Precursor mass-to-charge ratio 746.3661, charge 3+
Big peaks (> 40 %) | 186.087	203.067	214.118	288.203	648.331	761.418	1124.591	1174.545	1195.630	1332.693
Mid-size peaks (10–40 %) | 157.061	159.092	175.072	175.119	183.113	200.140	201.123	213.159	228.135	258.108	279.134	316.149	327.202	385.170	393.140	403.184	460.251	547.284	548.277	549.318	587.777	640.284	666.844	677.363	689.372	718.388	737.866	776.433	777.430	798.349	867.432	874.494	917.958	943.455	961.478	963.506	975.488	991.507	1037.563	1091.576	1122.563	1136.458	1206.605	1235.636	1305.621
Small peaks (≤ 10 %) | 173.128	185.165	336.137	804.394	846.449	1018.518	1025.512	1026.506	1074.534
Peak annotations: y1 at 175.119, y2 at 288.203, y4 at 460.251, y5 at 547.284, y6 at 648.331, y7 at 761.418, y8 at 874.494, y9 at 1037.563, y10 at 1124.591, y11 at 1195.630, y12 at 1332.693, y12(2+) at 666.844, y16(2+) at 867.432, y17(2+) at 917.958, y18(2+) at 961.478, b2 at 203.067, b3 at 316.149, b4 at 403.184, b4-H2O at 385.170, a2 at 175.072, int. LS-CO at 173.128, int. LS-H2O at 183.113, int. LS at 201.123
Best candidate: SDLSTGNMVHASYLLTSGDLR
Assignment confidence: very strong
Other candidates: none in contention
PTMs: none | Molecular formula: C94H153N27O34S | Explained intensity: 49% | Bonds covered: 15 of 20 | Precursor neutral mass: 2236.076 Da | Residues the ladder does not order: S1-D2, G6-V9, G18-D19
Apparently also in the isolation window: QELFEQGLPFER [z=2] - b2 at 258.108, y6 at 718.388, y7 at 846.449, y8 at 975.488, y9 at 1122.563, y10 at 1235.636

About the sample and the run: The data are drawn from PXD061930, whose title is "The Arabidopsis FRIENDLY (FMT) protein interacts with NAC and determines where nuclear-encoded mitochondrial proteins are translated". Origin (species): Arabidopsis thaliana. Conditions of this sample: material: seedlings; time: 8 days growth, 6 h biotin labelling; medium: liquid medium; extract: streptavidin-purified biotinylated proteins, on-bead trypsin digest. Proteolysis: trypsin. Measured on Q Exactive Plus.